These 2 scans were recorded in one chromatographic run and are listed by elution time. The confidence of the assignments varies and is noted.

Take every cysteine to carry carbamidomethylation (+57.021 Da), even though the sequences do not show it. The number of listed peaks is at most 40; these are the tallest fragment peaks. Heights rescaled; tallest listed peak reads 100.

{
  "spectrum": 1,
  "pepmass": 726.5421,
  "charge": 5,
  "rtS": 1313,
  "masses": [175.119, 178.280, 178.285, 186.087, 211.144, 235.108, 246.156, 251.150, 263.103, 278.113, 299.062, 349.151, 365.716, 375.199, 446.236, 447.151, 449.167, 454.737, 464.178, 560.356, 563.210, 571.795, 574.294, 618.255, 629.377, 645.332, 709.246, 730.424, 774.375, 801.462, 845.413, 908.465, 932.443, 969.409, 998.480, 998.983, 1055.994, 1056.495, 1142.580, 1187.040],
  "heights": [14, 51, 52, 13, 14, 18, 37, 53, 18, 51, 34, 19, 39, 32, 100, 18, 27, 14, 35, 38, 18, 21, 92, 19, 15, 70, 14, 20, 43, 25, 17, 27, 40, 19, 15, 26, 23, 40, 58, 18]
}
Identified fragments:
| m/z | ion |
|---|---|
| 175.12 | y1 |
| 186.09 | int NA |
| 211.14 | int PL |
| 235.11 | int AY |
| 246.16 | y2 |
| 251.15 | b2 |
| 263.10 | int DF |
| 278.11 | int YN |
| 349.15 | int AYN |
| 375.20 | y3 |
| 446.24 | y4 |
| 449.17 | int ADFD |
| 454.74 | b8²⁺ |
| 464.18 | int YNAD |
| 574.29 | y5 |
| 645.33 | y6 |
| 774.38 | y7 |
| 908.47 | b8 |
| 998.48 | y19²⁺ |
| 998.98 | y19²⁺ isotope |
| 1055.99 | y20²⁺ |
| 1056.50 | y20²⁺ isotope |
| 1187.04 | y22²⁺ |
Candidate: LHP(+15.99)LVCTAYNADFDGDQMAVHVPLSSEAQAEAR
Conf.: likely
Competing matches: LHPLVCTAYNADFDGDQM(+15.99)AVHVPLSSEAQAEAR (long shot)
The peaks do not settle the modification site.
Observed mass: 3627.674 Da

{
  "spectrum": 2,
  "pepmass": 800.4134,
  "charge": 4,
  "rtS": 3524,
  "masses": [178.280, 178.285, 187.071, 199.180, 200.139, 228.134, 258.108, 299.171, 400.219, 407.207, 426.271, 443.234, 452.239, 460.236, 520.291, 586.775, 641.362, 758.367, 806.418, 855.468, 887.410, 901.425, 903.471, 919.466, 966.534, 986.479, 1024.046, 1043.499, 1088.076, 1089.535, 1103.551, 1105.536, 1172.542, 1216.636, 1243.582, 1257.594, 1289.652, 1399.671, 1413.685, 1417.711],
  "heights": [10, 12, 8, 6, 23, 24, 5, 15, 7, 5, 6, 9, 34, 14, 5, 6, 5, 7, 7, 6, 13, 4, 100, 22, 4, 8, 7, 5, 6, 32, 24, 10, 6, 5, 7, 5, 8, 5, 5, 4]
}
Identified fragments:
| m/z | ion |
|---|---|
| 187.07 | int GE |
| 200.14 | a2 |
| 228.13 | b2 |
| 258.11 | int GEA |
| 299.17 | b3 |
| 400.22 | b4 |
| 407.21 | y3 |
| 443.23 | y8-H2O²⁺ |
| 452.24 | y8²⁺ |
| 520.29 | y4 |
| 806.42 | y7 |
| 901.43 | b9 |
| 903.47 | y8 |
| 1089.54 | y10 |
| 1257.59 | b13 |
| 1289.65 | y12 |
| 1413.69 | b15 |
| 1417.71 | y13 |
Candidate: NLATGTDVEVGEAVGIIAAQSIGEPGTQLTMR
Conf.: very likely
Mods: none; Error: +0.2 ppm; Explained intensity: 61%; Bond coverage: 13 of 31; Observed mass: 3197.624 Da; Order not shown by the fragments: N1-L2, G5-E9, V10-A13, V14-G15, I16-A19, S21-I22, G23-E24, G26-Q28, T30-R32

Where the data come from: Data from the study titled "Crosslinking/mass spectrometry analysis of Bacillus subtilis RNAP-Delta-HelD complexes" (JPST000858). Crosslinking mass spectrometry was used to probe how binding of the delta subunit and HelD reshapes Bacillus subtilis RNA polymerase. RNAP purified from a helD/rpoE deletion strain was assembled alone, with delta, with HelD, or with both. Each complex was crosslinked with sulfo-SDA and analysed unfractionated and as size-exclusion fractions enriched for crosslinked peptides. Experimental condition: organism: Bacillus subtilis; material: purified RNA polymerase complex; genotype: RNAP from helD and rpoE (delta) deletion strain; treatment: none (RNAP alone); extract: SEC-enriched crosslinked peptides; fraction: SEC fraction 5. The digesting enzyme was trypsin. MS/MS acquired on Orbitrap Fusion Lumos.